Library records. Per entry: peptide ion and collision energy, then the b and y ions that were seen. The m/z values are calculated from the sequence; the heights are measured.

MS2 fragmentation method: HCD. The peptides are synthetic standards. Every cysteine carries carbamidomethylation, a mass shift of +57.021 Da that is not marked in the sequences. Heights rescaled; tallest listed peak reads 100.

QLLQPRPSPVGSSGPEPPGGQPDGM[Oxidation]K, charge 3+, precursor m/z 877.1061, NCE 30
147.113 = 5 (y1)
242.150 = 20 (b2)
351.170 = 12 (y3)
355.234 = 17 (b3)
451.705 = 11 (y9 2+)
500.232 = 100 (y10 2+)
563.249 = 20 (y5)
613.280 = 7 (y12 2+)
630.857 = 3 (b12 2+)
641.790 = 5 (y13 2+)
736.446 = 3 (b6)
748.329 = 4 (y7)
805.351 = 7 (y8)
815.931 = 7 (b16 2+)
902.404 = 25 (y9)
999.456 = 70 (y10)
1034.035 = 5 (b21 2+)
1074.013 = 10 (y22 2+)
1116.652 = 6 (b10)
1173.674 = 4 (b11)
1194.584 = 6 (y24 2+)
1225.552 = 8 (y12)
1260.706 = 5 (b12)
1347.738 = 7 (b13)
1404.759 = 14 (b14)
1630.855 = 14 (b16)

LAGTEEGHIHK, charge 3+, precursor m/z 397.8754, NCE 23
147.113 = 5 (y1)
185.128 = 21 (b2)
284.172 = 4 (y2)
296.172 = 1 (y5 2+)
425.214 = 4 (y7 2+)
475.738 = 7 (y8 2+)
504.249 = 100 (y9 2+)
523.257 = 2 (b10 2+)
534.315 = 2 (y4)
539.767 = 80 (y10 2+)
591.336 = 5 (y5)
720.379 = 5 (y6)
795.363 = 2 (b8)
849.421 = 4 (y7)

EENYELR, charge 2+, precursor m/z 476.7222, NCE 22
175.119 = 37 (y1)
259.092 = 15 (b2)
288.203 = 74 (y2)
290.658 = 2 (y4 2+)
347.680 = 23 (y5 2+)
373.135 = 2 (b3)
412.201 = 1 (y6 2+)
417.246 = 100 (y3)
580.309 = 45 (y4)
694.352 = 55 (y5)
823.394 = 5 (y6)

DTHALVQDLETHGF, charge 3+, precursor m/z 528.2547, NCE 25
166.086 = 22 (y1)
217.082 = 3 (b2)
223.108 = 5 (y2)
269.635 = 3 (b5 2+)
319.169 = 16 (b6 2+)
352.174 = 23 (y6 2+)
354.141 = 5 (b3)
360.167 = 21 (y3)
383.198 = 26 (b7 2+)
409.688 = 4 (y7 2+)
425.178 = 25 (b4)
440.712 = 38 (b8 2+)
461.214 = 42 (y4)
473.717 = 15 (y8 2+)
497.254 = 7 (b9 2+)
523.251 = 4 (y9 2+)
538.262 = 98 (b5)
590.257 = 100 (y5)
637.330 = 90 (b6)
703.341 = 39 (y6)
765.389 = 10 (b7)
818.368 = 90 (y7)
880.416 = 56 (b8)
946.427 = 10 (y8)
993.500 = 2 (b9)

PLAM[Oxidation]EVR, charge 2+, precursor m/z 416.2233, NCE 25
175.119 = 13 (y1)
211.144 = 34 (b2)
274.187 = 22 (y2)
282.181 = 9 (b3)
367.697 = 4 (y6 2+)
403.230 = 5 (y3)
550.265 = 14 (y4)
558.259 = 7 (b5)
621.302 = 100 (y5)
734.387 = 45 (y6)

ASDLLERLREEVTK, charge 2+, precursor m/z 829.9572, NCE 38
147.113 = 26 (y1)
159.076 = 8 (b2)
248.160 = 36 (y2)
274.103 = 47 (b3)
347.229 = 7 (y3)
387.187 = 19 (b4)
476.271 = 4 (y4)
500.271 = 5 (b5)
515.804 = 23 (y8 2+)
527.804 = 8 (b9 2+)
592.325 = 11 (b10 2+)
605.314 = 9 (y5)
656.846 = 50 (b11 2+)
693.409 = 100 (y11 2+)
706.381 = 11 (b12 2+)
750.923 = 8 (y12 2+)
756.904 = 25 (b13 2+)
761.415 = 5 (y6)
785.415 = 10 (b7)
874.499 = 8 (y7)

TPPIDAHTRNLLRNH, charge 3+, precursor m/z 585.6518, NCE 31
156.077 = 4 (y1)
199.108 = 12 (b2)
270.120 = 1 (y2)
296.160 = 1 (b3)
512.294 = 1 (y8 2+)
524.271 = 1 (b5)
580.823 = 1 (y9 2+)
616.342 = 9 (y10 2+)
673.855 = 10 (y11 2+)
730.397 = 8 (y12 2+)
766.432 = 1 (y6)
778.924 = 100 (y13 2+)
827.450 = 3 (y14 2+)

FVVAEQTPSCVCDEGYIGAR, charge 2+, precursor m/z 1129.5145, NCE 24
175.119 = 6 (y1)
246.156 = 2 (y2)
247.144 = 13 (b2)
303.178 = 26 (y3)
346.213 = 14 (b3)
416.262 = 11 (y4)
417.250 = 10 (b4)
546.292 = 16 (b5)
579.325 = 3 (y5)
636.346 = 10 (y6)
674.351 = 16 (b6)
742.319 = 8 (y13 2+)
765.389 = 7 (y7)
775.398 = 43 (b7)
792.843 = 4 (y14 2+)
856.872 = 4 (y15 2+)
872.451 = 2 (b8)
880.416 = 5 (y8)
921.393 = 3 (y16 2+)
956.912 = 7 (y17 2+)
959.483 = 1 (b9)
1006.446 = 6 (y18 2+)
1040.447 = 17 (y9)
1119.514 = 2 (b10)
1139.515 = 6 (y10)
1218.582 = 3 (b11)
1299.546 = 3 (y11)
1378.613 = 1 (b12)
1386.578 = 5 (y12)
1483.630 = 100 (y13)
1493.640 = 1 (b13)
1584.678 = 24 (y14)
1622.682 = 1 (b14)
1712.737 = 10 (y15)
1841.779 = 6 (y16)
1842.767 = 6 (b16)
1912.816 = 2 (y17)
1955.851 = 1 (b17)

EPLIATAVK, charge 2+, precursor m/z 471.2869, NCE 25
147.113 = 6 (y1)
227.103 = 1 (b2)
246.181 = 5 (y2)
301.697 = 2 (y6 2+)
317.218 = 6 (y3)
340.187 = 1 (b3)
358.239 = 11 (y7 2+)
406.766 = 6 (y8 2+)
418.266 = 22 (y4)
453.271 = 4 (b4)
489.303 = 100 (y5)
602.387 = 23 (y6)
696.393 = 1 (b7)
715.471 = 17 (y7)
812.524 = 1 (y8)

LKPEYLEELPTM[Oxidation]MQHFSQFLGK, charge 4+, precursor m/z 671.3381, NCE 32
147.113 = 10 (y1)
204.134 = 23 (y2)
242.186 = 12 (b2)
317.218 = 11 (y3)
339.239 = 1 (b3)
437.239 = 2 (b7 2+)
464.287 = 9 (y4)
482.256 = 3 (y8 2+)
501.761 = 2 (b8 2+)
523.251 = 35 (y13 3+)
560.946 = 3 (y14 3+)
592.345 = 2 (y5)
611.805 = 3 (y10 2+)
631.345 = 8 (b5)
679.377 = 9 (y6)
685.323 = 9 (y11 2+)
735.847 = 19 (y12 2+)
744.429 = 4 (b6)
784.373 = 100 (y13 2+)
814.389 = 2 (y20 3+)
826.446 = 10 (y7)
840.915 = 7 (y14 2+)
873.472 = 11 (b7)
905.437 = 4 (y15 2+)
963.505 = 13 (y8)
969.958 = 2 (y16 2+)
1002.514 = 40 (b8)
1026.500 = 2 (y17 2+)
1091.563 = 4 (y9)
1108.032 = 1 (y18 2+)
1222.604 = 5 (y10)
1369.639 = 2 (y11)